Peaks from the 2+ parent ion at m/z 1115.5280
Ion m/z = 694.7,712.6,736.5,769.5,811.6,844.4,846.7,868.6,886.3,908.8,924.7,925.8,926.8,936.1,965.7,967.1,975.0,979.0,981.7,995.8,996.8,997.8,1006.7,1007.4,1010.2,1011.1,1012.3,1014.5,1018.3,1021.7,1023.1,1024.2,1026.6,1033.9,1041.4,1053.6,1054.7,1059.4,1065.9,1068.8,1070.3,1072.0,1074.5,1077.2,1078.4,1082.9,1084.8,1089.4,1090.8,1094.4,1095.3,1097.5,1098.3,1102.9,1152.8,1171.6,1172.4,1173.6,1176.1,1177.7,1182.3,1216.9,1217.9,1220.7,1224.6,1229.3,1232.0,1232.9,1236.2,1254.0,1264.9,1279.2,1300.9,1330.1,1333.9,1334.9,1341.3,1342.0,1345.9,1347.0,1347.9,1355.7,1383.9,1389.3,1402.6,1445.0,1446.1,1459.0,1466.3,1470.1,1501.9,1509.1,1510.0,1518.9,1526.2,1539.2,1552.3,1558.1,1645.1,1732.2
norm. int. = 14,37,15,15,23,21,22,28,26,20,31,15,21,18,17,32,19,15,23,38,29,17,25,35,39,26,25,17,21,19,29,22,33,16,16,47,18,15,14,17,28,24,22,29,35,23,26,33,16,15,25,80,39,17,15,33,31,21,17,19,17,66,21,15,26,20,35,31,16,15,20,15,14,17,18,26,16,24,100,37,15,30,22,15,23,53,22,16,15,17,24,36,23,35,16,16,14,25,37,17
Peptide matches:
#1 EDNNLSLVEYELVNVVDEH (almost certain, 99%)
Calculated mass: 2229.0437 Da
Error: -1.0 ppm
Matched intensity: 27%
Cleavages seen: 10 of 18
Taxon: Selaginella moellendorffii
Order not shown by the fragments: E1-L5, N14-V15, V16-H19
Labelled peaks:
712.6  y6
769.5  b7-17
811.6  y7
868.6  b8-17
924.7  y8
925.8  y8 iso1
1053.6  y9
1054.7  y9 iso1
1177.7  b10
1216.9  y10
1217.9  y10 iso1
1345.9  y11
1347.0  y11 iso1
1445.0  y12
1446.1  y12 iso1
1501.9  b13-17
1518.9  b13
1558.1  y13
1645.1  y14
1732.2  b15

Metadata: Origin (species): Selaginella moellendorffii. Digested with trypsin. Tandem mass spectra were obtained on Orbitrap Fusion Lumos. Fragment tolerance: 0.5 m/z.